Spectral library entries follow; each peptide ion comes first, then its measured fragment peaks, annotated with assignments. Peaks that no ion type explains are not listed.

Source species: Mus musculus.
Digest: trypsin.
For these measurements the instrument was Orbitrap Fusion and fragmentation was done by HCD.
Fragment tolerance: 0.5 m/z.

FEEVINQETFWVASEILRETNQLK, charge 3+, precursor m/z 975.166
129.1 2% = y1-H2O, 147.2 3% = y1, 249.1 16% = a2, 259.1 4% = b2-H2O, 277.2 29% = b2,
406.2 35% = b3, 407.2 8% = b3 isotope, 477.3 8% = a4, 487.3 3% = b4-H2O, 505.3 22% = b4,
506.3 6% = b4 isotope, 618.4 6% = b5, 619.4 3% = b5 isotope, 701.7 5% = y12 2+, 751.1 5% = y13 2+,
807.3 3% = y20 3+, 844.2 9% = y14 2+, 871.4 3% = y7-NH3, 917.7 9% = y15 2+, 968.2 22% = y16 2+,
1032.8 33% = y17 2+, 1096.4 14% = b18 2+ or y18 2+, 1145.0 10% = y19-H2O 2+ or y19-NH3 2+, 1153.9 100% = y19 2+, 1210.4 75% = y20 2+,
1259.9 22% = y21 2+ or b21-H2O 2+, 1324.4 21% = y22 2+, 1389.0 2% = y23 2+, 1401.8 3% = y12, 1402.8 2% = y12 isotope
Estimated probability: 0.99

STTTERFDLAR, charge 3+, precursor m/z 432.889
120.2 22% = imm(F), 157.0 100% = y1-H2O, 175.1 32% = y1, 272.2 29% = b3-H2O, 359.3 19% = y3,
389.3 13% = y6 2+, 453.8 15% = y7 2+, 474.3 9% = y4, 504.4 37% = y8 2+, 555.0 72% = y9 2+,
605.4 11% = y10 2+, 621.3 10% = y5, 760.5 4% = y6-NH3, 889.4 2% = y7-NH3, 906.6 2% = y7
Estimated probability: 0.99

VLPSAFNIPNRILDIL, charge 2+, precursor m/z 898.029
185.2 32% = a2, 213.2 14% = b2, 245.3 10% = y2, 342.2 5% = y3-H2O, 792.2 100% = y14 2+,
825.4 6% = b8-NH3, 842.5 11% = b8, 843.4 6% = b8 isotope, 849.0 10% = y15 2+, 936.5 5% = y8-NH3,
953.6 90% = y8, 954.6 53% = y8 isotope, 1066.7 14% = y9, 1067.6 8% = y9 isotope, 1162.7 7% = y10-H2O,
1180.7 20% = y10, 1181.7 14% = y10 isotope, 1322.7 6% = b12, 1327.8 16% = y11, 1328.8 14% = y11 isotope,
1398.8 6% = y12, 1485.9 5% = y13, 1582.9 14% = y14, 1583.9 12% = y14 isotope
Estimated probability: 0.99

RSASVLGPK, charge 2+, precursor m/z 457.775
129.1 88% = a1, 147.0 69% = y1, 244.2 27% = b2 or y2, 301.3 23% = y3, 449.0 100% = precursor-H2O 2+,
449.7 46% = precursor-NH3 2+, 501.3 28% = b5, 614.4 32% = b6, 671.4 37% = y7
Estimated probability: 0.99